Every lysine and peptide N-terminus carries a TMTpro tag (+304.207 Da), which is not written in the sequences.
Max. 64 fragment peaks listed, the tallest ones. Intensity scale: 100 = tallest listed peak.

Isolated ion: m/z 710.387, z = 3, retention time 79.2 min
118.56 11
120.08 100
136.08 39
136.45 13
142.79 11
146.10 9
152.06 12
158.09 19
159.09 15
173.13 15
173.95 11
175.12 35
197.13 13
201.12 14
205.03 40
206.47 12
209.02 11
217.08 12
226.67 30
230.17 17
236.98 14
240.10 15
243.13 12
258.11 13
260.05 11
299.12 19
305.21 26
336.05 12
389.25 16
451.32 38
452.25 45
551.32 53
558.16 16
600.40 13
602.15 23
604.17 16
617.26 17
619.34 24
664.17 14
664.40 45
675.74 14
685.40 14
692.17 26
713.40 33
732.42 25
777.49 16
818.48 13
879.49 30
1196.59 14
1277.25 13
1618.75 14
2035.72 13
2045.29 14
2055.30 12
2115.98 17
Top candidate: M(ox)VLLESEQFLTELTR (99%)
Mods: oxidation on M1
Formula: C88[13C]7H158N20[15N]2O30S
Theoretical neutral mass: 2128.1410 Da
Explained intensity: 39%
Backbone bonds with an ion: 9 of 14
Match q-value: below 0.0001
From protein: Signal recognition particle 14 kDa protein (SRP14, P37108)
Taxon: Homo sapiens
Order not fixed by the main ion series: E5-Q8, T11-E12, L13-T14
Annotated peaks:
120.08  immonium F
551.32  b2
452.25  b1
664.40  b3
175.12  y1
879.49  y7
305.21  whole tag
732.42  y6
619.34  y5
158.09  y1-17
777.49  b4
389.25  y3
600.40  b3-64

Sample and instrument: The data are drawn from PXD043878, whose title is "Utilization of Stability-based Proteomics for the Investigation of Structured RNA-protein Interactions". The sample analysed here came from Homo sapiens. Conditions of this sample: strain: LNCaP; material: nuclear lysate. The proteins had been digested by trypsin. How were the spectra acquired? On Orbitrap Exploris 480, using HCD.